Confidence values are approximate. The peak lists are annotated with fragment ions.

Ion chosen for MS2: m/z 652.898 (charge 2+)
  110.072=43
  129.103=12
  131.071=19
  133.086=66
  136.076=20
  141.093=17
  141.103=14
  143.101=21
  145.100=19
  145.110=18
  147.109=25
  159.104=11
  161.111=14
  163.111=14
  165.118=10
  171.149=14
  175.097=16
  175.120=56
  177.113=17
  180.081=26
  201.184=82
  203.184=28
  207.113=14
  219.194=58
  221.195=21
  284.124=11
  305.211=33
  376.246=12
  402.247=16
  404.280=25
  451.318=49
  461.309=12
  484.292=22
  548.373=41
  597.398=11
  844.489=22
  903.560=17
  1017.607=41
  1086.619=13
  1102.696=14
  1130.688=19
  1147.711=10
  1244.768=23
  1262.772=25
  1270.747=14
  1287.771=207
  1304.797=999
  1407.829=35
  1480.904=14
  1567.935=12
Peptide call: not identified
Precursor neutral mass: 1303.781 Da

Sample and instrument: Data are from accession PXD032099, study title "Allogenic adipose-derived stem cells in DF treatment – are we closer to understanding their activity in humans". This one is from Homo sapiens. Sample details: material: wound scraping; clinical group: neuropathic diabetic foot ulcer. Digestion was done with trypsin. Measurements were performed with Q Exactive as the instrument. Processing: isotope clusters collapsed and converted to charge 1; other peaks left as measured.